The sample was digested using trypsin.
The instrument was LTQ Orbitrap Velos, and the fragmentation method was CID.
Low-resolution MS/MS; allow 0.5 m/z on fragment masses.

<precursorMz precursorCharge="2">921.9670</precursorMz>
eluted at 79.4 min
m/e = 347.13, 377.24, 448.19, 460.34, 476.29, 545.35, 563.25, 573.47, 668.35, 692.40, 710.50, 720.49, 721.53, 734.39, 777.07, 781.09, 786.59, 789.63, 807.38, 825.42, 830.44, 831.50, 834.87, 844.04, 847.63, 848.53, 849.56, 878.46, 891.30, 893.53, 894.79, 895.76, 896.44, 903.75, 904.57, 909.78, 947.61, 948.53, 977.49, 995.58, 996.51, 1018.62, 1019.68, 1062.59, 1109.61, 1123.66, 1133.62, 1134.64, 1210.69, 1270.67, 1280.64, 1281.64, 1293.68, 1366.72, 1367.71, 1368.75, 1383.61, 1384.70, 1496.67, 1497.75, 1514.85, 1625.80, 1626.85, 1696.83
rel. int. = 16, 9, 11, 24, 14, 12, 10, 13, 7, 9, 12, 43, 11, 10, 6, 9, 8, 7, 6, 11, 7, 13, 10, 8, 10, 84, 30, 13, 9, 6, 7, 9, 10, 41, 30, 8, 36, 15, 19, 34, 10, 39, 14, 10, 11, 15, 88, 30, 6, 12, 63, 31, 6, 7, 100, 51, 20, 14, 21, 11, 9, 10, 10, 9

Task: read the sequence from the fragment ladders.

A neutral mass of 1841.919 Da follows from the precursor at m/z 921.9670 with charge 2+.

Stepping through the y ions from the C-terminus, beginning from water plus a proton (19.018):
y 347.13: +328.11 = an unread stretch
y 460.34: +113.21 = L/I
y 573.47: +113.13 = L/I
y 720.49: +147.02 = F
y 848.53: +128.04 = K/Q
y 947.61: +99.08 = V
y 1018.62: +71.01 = A
y 1133.62: +115.00 = D
y 1280.64: +147.02 = F
y 1367.71: +87.07 = S
y 1514.85: +147.14 = F
How far from the last y ion to MH+? 328.08 = an unread stretch

Series: b; read from: N-terminus; start: a proton (1.007):
b 476.29: +475.28 = an unread stretch
b 563.25: +86.96 = S
b 710.50: +147.25 = F
b 825.42: +114.92 = D
b 896.44: +71.02 = A
b 995.58: +99.14 = V
b 1123.66: +128.08 = K/Q
b 1270.67: +147.01 = F
b 1383.61: +112.94 = L/I
b 1625.80: +242.19 = a gap (could be E + L/I, or K/Q + N, in either order)
b 1696.83: +71.03 = A
Remaining mass between the last b ion and MH+ - H2O: 128.09 = K/Q

From b 1625.80, y 347.13 and the neutral mass: 129.00 = E

The steps fix <328.08>FSFDAV(K/Q)FLLEA(K/Q), where a mass stands for residues that they leave open. Read L as L or I.

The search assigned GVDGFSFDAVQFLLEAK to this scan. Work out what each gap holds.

328.08 = GVDG (calculated 328.138)
The peptide's calculated mass is 1841.920 Da.

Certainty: confident, 99%
Peak labels:
  347.13 y3
  460.34 y4
  573.47 y5
  720.49 y6
  848.53 y7
  947.61 y8
  1018.62 y9
  1133.62 y10
  1280.64 y11
  1367.71 y12
  1514.85 y13
  786.59 y14^2
  844.04 y15^2
  893.53 y16^2
  476.29 b5
  563.25 b6
  710.50 b7
  825.42 b8
  896.44 b9
  995.58 b10
  1123.66 b11
  1270.67 b12
  1383.61 b13
  1625.80 b15
  1696.83 b16
  830.44 y7-H2O
  831.50 y7-NH3
  545.35 b6-H2O
  692.40 b7-H2O
  807.38 b8-H2O
  878.46 b9-H2O
  977.49 b10-H2O
  1366.72 b13-NH3
  448.19 a5
  721.53 y6 isotope
  849.56 y7 isotope
  948.53 y8 isotope
  996.51 b10 isotope
  1019.68 y9 isotope
  1134.64 y10 isotope
  1281.64 y11 isotope
  1368.75 y12 isotope
  1384.70 b13 isotope
  1626.85 b15 isotope